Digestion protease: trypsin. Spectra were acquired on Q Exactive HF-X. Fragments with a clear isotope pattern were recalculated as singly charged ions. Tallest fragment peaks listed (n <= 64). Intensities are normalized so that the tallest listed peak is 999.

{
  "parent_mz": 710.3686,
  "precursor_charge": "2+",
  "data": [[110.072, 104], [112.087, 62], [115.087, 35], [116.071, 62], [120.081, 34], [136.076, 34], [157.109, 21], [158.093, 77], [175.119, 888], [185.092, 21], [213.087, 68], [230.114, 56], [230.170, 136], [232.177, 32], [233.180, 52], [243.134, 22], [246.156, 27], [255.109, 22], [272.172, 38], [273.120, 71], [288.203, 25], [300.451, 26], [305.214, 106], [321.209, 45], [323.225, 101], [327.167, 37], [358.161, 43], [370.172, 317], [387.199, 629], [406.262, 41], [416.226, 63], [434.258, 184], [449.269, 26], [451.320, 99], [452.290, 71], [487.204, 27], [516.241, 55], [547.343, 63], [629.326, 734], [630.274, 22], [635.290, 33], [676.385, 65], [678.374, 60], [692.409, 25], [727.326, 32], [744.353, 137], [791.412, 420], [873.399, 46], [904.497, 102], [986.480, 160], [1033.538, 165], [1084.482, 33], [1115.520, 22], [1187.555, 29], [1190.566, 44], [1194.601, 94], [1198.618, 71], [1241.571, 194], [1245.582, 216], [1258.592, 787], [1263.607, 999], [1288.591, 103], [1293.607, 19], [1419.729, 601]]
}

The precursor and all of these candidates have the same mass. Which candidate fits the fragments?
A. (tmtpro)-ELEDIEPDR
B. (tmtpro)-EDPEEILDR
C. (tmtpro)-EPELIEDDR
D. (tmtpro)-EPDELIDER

(tmtpro)-ELEDIEPDR, listed as A. Totals of matched b and y ions: 13 for A, 3 for B, 3 for C and 3 for D.

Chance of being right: 99%
Peak annotations:
112.087,imm. R-NH3
157.109,y1-H2O
158.093,y1-NH3
175.119,y1
185.092,internal-PD-CO
213.087,internal-PD
243.134,internal-LE
273.120,y2-NH3
305.214,cleaved tag
358.161,internal-LED
370.172,y3-NH3
387.199,y3
406.262,a1
434.258,b1
487.204,internal-EDIE
516.241,y4
547.343,b2
629.326,y5
676.385,b3
727.326,y6-NH3
744.353,y6
791.412,b4
873.399,y7
904.497,b5
986.480,y8
1033.538,b6
1419.729,precursor